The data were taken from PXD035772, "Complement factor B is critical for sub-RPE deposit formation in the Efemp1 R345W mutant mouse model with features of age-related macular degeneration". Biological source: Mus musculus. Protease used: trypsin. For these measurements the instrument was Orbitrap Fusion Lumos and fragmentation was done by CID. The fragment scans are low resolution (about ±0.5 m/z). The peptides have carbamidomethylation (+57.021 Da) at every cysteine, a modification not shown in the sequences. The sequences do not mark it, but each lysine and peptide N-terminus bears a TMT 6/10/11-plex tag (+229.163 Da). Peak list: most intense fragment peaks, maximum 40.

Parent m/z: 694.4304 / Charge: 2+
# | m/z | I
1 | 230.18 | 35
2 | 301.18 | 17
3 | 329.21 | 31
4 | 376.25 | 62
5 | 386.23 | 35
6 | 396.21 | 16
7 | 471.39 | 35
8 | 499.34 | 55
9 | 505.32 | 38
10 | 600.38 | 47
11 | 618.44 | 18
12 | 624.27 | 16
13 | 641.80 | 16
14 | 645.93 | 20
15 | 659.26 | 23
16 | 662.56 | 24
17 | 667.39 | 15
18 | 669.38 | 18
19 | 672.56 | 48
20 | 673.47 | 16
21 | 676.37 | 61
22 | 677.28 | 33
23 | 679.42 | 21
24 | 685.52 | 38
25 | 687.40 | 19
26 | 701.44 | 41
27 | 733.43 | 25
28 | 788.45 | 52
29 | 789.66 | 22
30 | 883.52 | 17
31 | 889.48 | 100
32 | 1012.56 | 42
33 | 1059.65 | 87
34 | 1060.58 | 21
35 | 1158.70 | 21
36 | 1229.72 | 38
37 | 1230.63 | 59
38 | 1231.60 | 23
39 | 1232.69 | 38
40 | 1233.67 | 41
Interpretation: VGITSPVEK, high
PTMs: only the fixed ones
Mass error: -1.8 ppm
Share of listed intensity explained: 54%
Bond coverage: 7 of 8
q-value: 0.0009
Protein match: Histone-lysine N-methyltransferase 2D (Kmt2d, Q6PDK2)
Taxon: Mus musculus
Precursor neutral mass: 1386.846 Da
Order not fixed by the main ion series: P6-V7
Peak labels: 376.25 y1; 505.32 y2; 701.44 y4; 788.45 y5; 889.48 y6; 1059.65 y8; 329.21 b1; 386.23 b2; 499.34 b3; 600.38 b4; 687.40 b5; 883.52 b7; 1012.56 b8; 669.38 b5-H2O; 301.18 a1; 471.39 a3; 685.52 parent-H2O++; 1060.58 y8 isotope